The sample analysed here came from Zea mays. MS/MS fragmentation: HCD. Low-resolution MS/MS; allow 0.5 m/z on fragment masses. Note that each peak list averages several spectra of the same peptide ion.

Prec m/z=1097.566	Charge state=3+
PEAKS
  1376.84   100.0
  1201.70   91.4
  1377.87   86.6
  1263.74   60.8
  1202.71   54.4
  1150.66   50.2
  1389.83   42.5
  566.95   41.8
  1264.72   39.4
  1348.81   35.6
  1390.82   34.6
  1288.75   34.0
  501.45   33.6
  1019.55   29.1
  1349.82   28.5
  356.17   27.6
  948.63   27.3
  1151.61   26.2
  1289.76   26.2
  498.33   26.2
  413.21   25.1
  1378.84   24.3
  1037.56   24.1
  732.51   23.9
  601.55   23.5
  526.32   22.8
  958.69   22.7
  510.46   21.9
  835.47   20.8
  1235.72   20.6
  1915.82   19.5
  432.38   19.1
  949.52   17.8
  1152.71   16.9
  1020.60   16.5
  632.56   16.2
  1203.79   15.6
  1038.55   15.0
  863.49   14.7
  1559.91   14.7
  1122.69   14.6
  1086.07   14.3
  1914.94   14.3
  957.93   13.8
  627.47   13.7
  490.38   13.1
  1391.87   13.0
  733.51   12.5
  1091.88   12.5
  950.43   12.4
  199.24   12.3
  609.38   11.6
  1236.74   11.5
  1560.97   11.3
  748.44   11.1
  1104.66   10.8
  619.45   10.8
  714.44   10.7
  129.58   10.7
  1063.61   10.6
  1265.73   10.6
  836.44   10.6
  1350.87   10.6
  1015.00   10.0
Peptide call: RQFSNVMSSLILPEEGITSPGVLSEETIEK
P(correct): 0.99
Modified residues: none
Order not fixed by the main ion series: R1-V6, P13-E15, G16-I17, G21-V22, T27-K30
Assigned peaks: 432.38 is b3 or b7++, 490.38 is y4, 601.55 is y11++, 619.45 is y5, 632.56 is b11++, 714.44 is b6-H2O, 732.51 is b6, 733.51 is b6 isotope, 748.44 is y6, 835.47 is y7, 836.44 is y7 isotope, 863.49 is b7, 948.63 is y8, 949.52 is y8 isotope, 957.93 is y18++, 1015.00 is y19++, 1019.55 is b9-H2O, 1020.60 is b9-H2O isotope, 1037.56 is b9, 1038.55 is b9 isotope, 1091.88 is prec-H2O+++, 1104.66 is y10, 1122.69 is b21++ or a10, 1150.66 is b10, 1151.61 is b10 isotope, 1201.70 is y11, 1202.71 is y11 isotope, 1235.72 is a11, 1263.74 is b11, 1264.72 is b11 isotope, 1288.75 is y12, 1289.76 is y12 isotope, 1348.81 is a12, 1376.84 is b12, 1377.87 is b12 isotope, 1389.83 is y13, 1390.82 is y13 isotope, 1559.91 is y15, 1560.97 is y15 isotope, 1914.94 is y18, 1915.82 is y18 isotope